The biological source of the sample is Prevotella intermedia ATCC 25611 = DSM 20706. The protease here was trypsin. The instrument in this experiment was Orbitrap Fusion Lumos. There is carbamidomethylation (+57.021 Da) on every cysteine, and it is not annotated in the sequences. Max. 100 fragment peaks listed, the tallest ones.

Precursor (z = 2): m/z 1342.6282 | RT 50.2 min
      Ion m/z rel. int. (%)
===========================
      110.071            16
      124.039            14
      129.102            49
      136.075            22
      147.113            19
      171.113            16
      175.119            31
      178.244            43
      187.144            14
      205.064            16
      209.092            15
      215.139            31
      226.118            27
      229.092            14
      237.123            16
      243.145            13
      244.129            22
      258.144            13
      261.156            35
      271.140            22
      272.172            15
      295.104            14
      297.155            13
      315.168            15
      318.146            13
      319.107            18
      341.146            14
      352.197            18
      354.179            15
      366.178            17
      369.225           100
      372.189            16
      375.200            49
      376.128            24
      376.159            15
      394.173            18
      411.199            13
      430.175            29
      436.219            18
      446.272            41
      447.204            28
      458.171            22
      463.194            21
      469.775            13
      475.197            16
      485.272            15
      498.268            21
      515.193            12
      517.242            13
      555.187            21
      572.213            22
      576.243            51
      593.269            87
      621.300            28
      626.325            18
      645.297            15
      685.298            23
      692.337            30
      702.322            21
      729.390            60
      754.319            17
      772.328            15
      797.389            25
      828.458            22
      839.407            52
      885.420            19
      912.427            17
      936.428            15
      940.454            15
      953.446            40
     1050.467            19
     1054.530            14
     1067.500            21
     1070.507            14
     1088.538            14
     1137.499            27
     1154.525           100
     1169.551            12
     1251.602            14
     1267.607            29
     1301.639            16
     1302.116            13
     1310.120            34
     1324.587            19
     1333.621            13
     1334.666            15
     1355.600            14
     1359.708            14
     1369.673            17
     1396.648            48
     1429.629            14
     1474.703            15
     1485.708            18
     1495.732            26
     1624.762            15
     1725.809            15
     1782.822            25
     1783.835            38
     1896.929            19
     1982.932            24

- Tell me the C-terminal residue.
  Lysine, written K.

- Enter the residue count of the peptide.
  Its length is 24 residues.

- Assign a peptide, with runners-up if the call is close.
  * GM(ox)NGVNLSLGTEVEISNNFVW(diox)NNK [good]

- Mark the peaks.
  147.113 y1, 261.156 y2, 375.200 y3, 593.269 y4, 692.337 y5, 839.407 y6, 953.446 y7, 1067.500 y8, 1154.525 y9, 1267.607 y10, 1396.648 y11, 1495.732 y12, 1624.762 y13, 1725.809 y14, 1782.822 y15, 1982.932 y17, 205.064 b2, 319.107 b3, 376.128 b4, 475.197 b5, 702.322 b7, 129.102 y1-H2O, 243.145 y2-H2O, 244.129 y2-NH3, 576.243 y4-NH3, 936.428 y7-NH3, 1050.467 y8-NH3, 1137.499 y9-NH3, 411.199 b5-CH4SO, 458.171 b5-NH3, 572.213 b6-NH3, 685.298 b7-NH3, 772.328 b8-NH3, 885.420 b9-NH3, 447.204 a5, 1333.621 precursor-H2O^2, 171.113 internal-LG, 229.092 internal-NN, 258.144 internal-SLG, 271.140 internal-NGV, 297.155 internal-NLS-H2O, 315.168 internal-NLS, 318.146 internal-VW(diox), 376.159 internal-NNF, 463.194 internal-SNNF, 1783.835 y15 13C

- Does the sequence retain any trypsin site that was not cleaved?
  No.

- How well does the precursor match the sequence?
  Against the calculated m/z of 1342.6347, the error is -4.8 ppm.

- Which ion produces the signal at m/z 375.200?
  Ion y3 is the peak at m/z 375.200: the last 3 residues (NNK), charge 1+.